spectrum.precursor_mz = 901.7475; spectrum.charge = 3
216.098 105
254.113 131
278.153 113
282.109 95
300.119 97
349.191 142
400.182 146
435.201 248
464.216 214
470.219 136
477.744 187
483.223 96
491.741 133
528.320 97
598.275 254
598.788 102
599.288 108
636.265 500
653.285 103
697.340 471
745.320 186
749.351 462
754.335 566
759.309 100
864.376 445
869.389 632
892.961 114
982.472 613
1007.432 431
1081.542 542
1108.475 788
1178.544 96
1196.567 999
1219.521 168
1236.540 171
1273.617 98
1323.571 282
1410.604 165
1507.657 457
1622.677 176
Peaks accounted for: 216.10 [internal SQ] | 278.15 [y2] | 282.11 [internal DPS-H2O] | 300.12 [internal DPS] | 349.19 [y3] | 400.18 [internal QVGD] | 435.20 [b8²⁺] | 464.22 [y4] | 470.22 [b4] | 483.22 [b9-NH3²⁺] | 491.74 [b9²⁺] | 598.28 [b5] | 598.79 [b11²⁺] | 599.29 [b11²⁺ isotope] | 636.27 [y6] | 653.29 [y12-H2O²⁺] | 697.34 [b6] | 745.32 [y14-H2O²⁺] | 749.35 [y7] | 754.34 [y14²⁺] | 864.38 [y8] | 869.39 [b8] | 982.47 [b9] | 1007.43 [y9] | 1081.54 [b10] | 1108.48 [y10] | 1196.57 [b11] | 1219.52 [y11-NH3] | 1236.54 [y11] | 1323.57 [y12] | 1410.60 [y13] | 1507.66 [y14] | 1622.68 [y15]
Peptide call: FGHQQVGDIVDPSSQTE(+14.02)DLGDDAMK - high
PTMs: methylation on E17; Formula: C113H175N31O44S; Mass error: +2.8 ppm; Bond coverage: 18 of 24; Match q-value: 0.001; Neutral mass: 2702.221 Da; Order not fixed by the main ion series: F1-Q4, G7-D8, G20-D21, M24-K25

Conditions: This one is from Maribacter sp. MAR_2009_72. Conditions of this sample: strain: MAR_2009_72 (DSM 29384); material: cells; medium: HaHa_100V with 0.3 g/L casamino acids; treatment: galactose; dose: 2 g/L; time: harvest at OD600 0.25. The proteins were cleaved with trypsin. Acquisition: HCD on Q Exactive HF.